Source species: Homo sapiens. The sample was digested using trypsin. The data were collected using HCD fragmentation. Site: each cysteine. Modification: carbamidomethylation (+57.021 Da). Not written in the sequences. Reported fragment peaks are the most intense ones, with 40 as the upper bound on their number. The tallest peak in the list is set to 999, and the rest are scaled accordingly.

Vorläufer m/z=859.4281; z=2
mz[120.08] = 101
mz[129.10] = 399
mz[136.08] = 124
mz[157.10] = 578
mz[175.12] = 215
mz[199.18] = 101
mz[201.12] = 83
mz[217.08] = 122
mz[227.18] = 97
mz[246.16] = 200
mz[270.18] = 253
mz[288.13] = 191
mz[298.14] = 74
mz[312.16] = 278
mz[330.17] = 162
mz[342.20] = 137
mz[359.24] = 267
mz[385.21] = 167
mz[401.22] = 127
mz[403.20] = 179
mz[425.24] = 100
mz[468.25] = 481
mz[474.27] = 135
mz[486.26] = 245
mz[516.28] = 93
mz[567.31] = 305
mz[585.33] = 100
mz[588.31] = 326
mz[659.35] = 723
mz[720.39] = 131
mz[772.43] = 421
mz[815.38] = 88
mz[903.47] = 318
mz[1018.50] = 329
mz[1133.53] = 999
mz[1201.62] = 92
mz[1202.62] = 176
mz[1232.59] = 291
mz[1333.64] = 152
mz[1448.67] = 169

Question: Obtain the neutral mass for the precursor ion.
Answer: It comes to 1716.842 Da, via (m/z − 1.00728) × 2.

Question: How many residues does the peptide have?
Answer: A total of 15 residues.

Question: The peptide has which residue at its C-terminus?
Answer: Arginine (R).

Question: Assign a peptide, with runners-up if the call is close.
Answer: (carb)-LLDTVDDMLANDIAR
Confidence: 0.99

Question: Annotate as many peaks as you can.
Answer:
* 129.10 = a1
* 157.10 = b1
* 175.12 = y1
* 201.12 = int TV
* 217.08 = int DT
* 246.16 = y2
* 270.18 = b2
* 312.16 = int LDT-H2O
* 330.17 = int LDT
* 359.24 = y3
* 385.21 = b3
* 468.25 = b4-H2O
* 474.27 = y4
* 486.26 = b4
* 567.31 = b5-H2O
* 585.33 = b5
* 588.31 = y5
* 659.35 = y6
* 772.43 = y7
* 815.38 = b7
* 903.47 = y8
* 1018.50 = y9
* 1133.53 = y10
* 1232.59 = y11
* 1333.64 = y12
* 1448.67 = y13